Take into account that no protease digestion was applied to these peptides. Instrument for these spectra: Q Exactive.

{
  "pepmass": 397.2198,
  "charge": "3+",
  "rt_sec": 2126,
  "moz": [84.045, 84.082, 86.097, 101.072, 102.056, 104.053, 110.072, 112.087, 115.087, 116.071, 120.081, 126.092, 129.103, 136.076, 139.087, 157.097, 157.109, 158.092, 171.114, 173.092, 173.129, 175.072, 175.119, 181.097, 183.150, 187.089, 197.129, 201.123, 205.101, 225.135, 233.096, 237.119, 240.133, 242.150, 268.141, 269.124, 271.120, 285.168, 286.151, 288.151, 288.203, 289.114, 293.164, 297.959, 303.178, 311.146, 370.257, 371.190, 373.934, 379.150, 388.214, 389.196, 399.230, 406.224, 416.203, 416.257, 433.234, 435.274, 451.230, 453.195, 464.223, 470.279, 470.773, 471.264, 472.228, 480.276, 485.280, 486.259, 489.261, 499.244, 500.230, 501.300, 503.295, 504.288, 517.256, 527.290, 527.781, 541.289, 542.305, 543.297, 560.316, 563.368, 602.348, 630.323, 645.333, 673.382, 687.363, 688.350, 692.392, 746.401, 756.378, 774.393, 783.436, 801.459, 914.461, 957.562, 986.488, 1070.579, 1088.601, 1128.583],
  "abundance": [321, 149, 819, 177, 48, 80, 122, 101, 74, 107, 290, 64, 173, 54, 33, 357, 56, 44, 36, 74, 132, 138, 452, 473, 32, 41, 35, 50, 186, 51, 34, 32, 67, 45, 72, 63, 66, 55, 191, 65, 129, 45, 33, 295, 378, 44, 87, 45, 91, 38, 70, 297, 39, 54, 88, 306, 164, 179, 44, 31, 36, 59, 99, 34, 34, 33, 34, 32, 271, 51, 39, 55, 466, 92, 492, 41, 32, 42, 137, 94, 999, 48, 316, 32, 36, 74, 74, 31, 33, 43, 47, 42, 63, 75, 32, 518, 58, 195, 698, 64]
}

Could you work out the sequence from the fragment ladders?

Precursor: m/z 397.2198; charge: 3+; neutral mass: 1188.638 Da.

y ladder, read from the C-terminal end, beginning with water plus a proton (19.018):
y1 175.119: +156.101 = R
y2 303.178: +128.059 = Q
y4 503.295: +200.117 = a gap, perhaps L/I + S, or T + V
y5 560.316: +57.021 = G
y7 801.459: +241.143 = a gap, perhaps L/I + Q
y8 957.562: +156.103 = R
y9 1088.601: +131.039 = M
From the last y ion up to MH+: 101.04 = T

Starting from a proton (1.007), the b series reads from the N-terminus:
b2 233.096: +232.089 = a gap, perhaps M + T
b3 389.196: +156.100 = R
b4 517.256: +128.060 = Q
b6 687.363: +170.107 = a gap, perhaps A + V, or G + L/I
b7 774.393: +87.030 = S
MH+ - H2O - last b ion: 397.24 = a stretch of undetermined residues

Given the precursor mass, the b ion at 517.256 and the y ion at 560.316 break bonds that are 113.08 apart: L/I
Given the precursor mass, the b ion at 774.393 and the y ion at 303.178 break bonds that are 113.08 apart: L/I

The match is the peptide TMRQLGSLQR. Its calculated mass is 1188.640 Da. The ladders do not distinguish L from I.

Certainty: firm, 99%
Annotated peaks: 84.045 Imm-Q-NH3, 86.097 Imm-L/I, 101.072 Imm-Q, 104.053 Imm-M, 112.087 Imm-R-NH3, 157.109 y1-H2O, 158.092 y1-NH3, 171.114 internal LG, 173.129 internal SL-CO, 175.119 y1, 201.123 internal SL, 205.101 a2, 233.096 b2, 242.150 internal QL, 285.168 y2-H2O, 286.151 y2-NH3, 288.151 internal MR, 303.178 y2, 371.190 b3-H2O, 389.196 b3, 470.279 y8-H2O²⁺, 470.773 y8-NH3²⁺, 485.280 y4-H2O, 489.261 a4, 499.244 b4-H2O, 500.230 b4-NH3, 503.295 y4, 517.256 b4, 542.305 y5-H2O, 560.316 y5, 687.363 b6, 746.401 a7, 756.378 b7-H2O, 774.393 b7, 801.459 y7, 957.562 y8, 1088.601 y9